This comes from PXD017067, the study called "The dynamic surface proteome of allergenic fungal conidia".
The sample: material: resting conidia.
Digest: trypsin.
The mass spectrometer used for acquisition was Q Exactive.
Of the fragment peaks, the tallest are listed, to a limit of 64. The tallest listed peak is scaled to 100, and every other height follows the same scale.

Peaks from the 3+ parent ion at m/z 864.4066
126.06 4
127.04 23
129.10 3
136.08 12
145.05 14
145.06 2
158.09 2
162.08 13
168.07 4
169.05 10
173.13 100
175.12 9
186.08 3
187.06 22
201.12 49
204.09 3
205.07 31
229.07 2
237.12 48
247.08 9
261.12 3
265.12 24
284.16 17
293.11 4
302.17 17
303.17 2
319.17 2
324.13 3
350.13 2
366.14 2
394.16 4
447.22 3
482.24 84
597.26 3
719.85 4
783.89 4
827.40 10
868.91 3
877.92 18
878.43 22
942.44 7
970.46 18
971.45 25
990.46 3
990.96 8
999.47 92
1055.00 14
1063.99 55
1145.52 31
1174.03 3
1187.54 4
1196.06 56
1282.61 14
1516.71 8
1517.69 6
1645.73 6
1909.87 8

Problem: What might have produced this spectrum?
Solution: TVTYEGGETSQRPSQPYIDYGSR (confidence 99%)

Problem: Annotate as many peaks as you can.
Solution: Y immonium at 136.08; internal GS at 145.06; y1-NH3+ at 158.09; a2+ at 173.13; y1+ at 175.12; b2+ at 201.12; internal TY-CO at 237.12; internal PY at 261.12; internal TY at 265.12; b3-H2O+ at 284.16; internal YE at 293.11; b3+ at 302.17; y3+ at 319.17; internal YEG at 350.13; internal TYE at 394.16; b4-H2O+ at 447.22; y4+ at 482.24; y5+ at 597.26; y12++ at 719.85; y13++ at 783.89; y14++ at 827.40; y15-H2O++ at 868.91; y15++ at 877.92; y15++ M+1 at 878.43; y16++ at 942.44; y8+ at 970.46; y18-H2O++ at 990.46; y18-NH3++ at 990.96; y18++ at 999.47; y19-H2O++ at 1055.00; y19++ at 1063.99; y20++ at 1145.52; y21-NH3++ at 1187.54; y21++ at 1196.06; y11+ at 1282.61

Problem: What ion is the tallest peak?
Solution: m/z 173.13: a2+, the first 2 residues (TV), charge 1+, minus CO.

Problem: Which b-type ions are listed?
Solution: b2 and b3.

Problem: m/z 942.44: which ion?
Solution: The signal at m/z 942.44 corresponds to y16++, namely the last 16 residues (ETSQRPSQPYIDYGSR), charge 2+.